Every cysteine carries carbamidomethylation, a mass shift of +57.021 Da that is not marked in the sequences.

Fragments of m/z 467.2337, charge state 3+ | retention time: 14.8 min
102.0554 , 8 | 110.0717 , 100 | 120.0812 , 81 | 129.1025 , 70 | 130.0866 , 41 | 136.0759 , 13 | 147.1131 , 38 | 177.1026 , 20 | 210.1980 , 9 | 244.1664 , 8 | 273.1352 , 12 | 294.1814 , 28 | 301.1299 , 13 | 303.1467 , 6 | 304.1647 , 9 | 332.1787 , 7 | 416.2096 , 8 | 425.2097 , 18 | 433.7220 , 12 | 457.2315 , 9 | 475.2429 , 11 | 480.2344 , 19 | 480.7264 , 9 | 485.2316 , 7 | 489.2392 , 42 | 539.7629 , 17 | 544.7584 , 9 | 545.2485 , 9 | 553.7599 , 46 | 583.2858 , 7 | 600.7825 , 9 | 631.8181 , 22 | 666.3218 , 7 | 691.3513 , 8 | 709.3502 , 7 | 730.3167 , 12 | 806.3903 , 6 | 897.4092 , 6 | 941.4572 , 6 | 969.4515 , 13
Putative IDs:
1. HYRPHGTQEFK (99%)
PTMs: none
Precursor mass error: -0.0 ppm
Intensity explained: 76%
Backbone bonds with an ion: 8 of 10
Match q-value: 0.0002
Taxon: Clostridioides difficile
Measured neutral mass: 1398.679 Da
Order not shown by the fragments: P4-H5, G6-T7
Interpreted peaks:
- immonium E, 102.0554
- immonium H, 110.0717
- immonium F, 120.0812
- y1-18, 129.1025
- y1-17, 130.0866
- immonium Y, 136.0759
- y1, 147.1131
- a2, 273.1352
- y2, 294.1814
- b2, 301.1299
- b7^2, 425.2097
- b3, 457.2315
- b8-18^2, 480.2344
- b8-17^2, 480.7264
- b8^2, 489.2392
- b9-18^2, 544.7584
- b9-17^2, 545.2485
- b9^2, 553.7599
- y10^2, 631.8181
- y6, 709.3502

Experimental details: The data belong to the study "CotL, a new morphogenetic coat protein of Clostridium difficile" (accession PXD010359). Species of origin: Clostridioides difficile 630. Experimental condition: strain: 630; material: spores; extract: total spore proteins, urea 8 M. Enzymatic digestion was performed using trypsin. Fragment spectra were generated by HCD and measured on Q Exactive HF.